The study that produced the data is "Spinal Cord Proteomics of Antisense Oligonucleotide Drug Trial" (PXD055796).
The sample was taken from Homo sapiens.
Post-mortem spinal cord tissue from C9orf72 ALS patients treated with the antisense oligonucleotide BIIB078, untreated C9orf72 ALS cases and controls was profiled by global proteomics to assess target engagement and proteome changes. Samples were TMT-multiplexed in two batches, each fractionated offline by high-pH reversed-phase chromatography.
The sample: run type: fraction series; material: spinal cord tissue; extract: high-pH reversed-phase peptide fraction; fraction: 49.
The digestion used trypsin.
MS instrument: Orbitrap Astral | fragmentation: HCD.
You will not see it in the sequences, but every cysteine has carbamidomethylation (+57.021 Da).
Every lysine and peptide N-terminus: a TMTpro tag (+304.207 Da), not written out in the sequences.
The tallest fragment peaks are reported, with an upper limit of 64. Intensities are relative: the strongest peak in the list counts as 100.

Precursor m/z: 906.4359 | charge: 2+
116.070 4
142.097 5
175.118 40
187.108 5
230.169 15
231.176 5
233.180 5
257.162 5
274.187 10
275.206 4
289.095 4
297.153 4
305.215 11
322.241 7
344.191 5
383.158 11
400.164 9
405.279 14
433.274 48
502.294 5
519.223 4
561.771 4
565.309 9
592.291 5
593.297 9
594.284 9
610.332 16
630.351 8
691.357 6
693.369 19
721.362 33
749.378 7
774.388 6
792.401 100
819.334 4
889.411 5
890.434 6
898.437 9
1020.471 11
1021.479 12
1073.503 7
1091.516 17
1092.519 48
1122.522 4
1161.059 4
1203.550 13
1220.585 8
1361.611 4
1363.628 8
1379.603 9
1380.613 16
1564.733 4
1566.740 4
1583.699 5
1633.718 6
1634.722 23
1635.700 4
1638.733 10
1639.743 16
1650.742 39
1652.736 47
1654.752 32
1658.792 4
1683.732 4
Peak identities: y1 +R = 175.118; y2 +V = 274.187; y5 +CAS = 592.291; y6 +V = 691.357; y7 +T = 792.401; y10 +PSD = 1091.516; y12 +CQ = 1379.603; b1 +Q = 433.274; b2 +C = 593.297; b3 +Q = 721.362; b6 +PSD = 1020.471; b8 +TV = 1220.585; b9 +C = 1380.613; y2-NH3 = 257.162; y3-NH3 = 344.191; y7-H2O = 774.388; y8-H2O = 889.411; y10-H2O = 1073.503; y12-H2O = 1361.611; b8-NH3 = 1203.550; a1 = 405.279; a2 = 565.309; a3 = 693.369; int SV = 187.108; int CQ = 289.095; intact tag = 305.215; b6 M+1 = 1021.479
Best candidate: QCQPSDTVCASVR
Est. probability: 99%
Mods: only the fixed ones
Monoisotopic mass: 1810.8627 Da
Backbone bonds with an ion: 9 of 12
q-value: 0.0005
Source protein: Lymphocyte antigen 6H (LY6H, O94772)
Species: Homo sapiens
Precursor neutral mass: 1810.857 Da
Order not fixed by the main ion series: P4-D6, A10-S11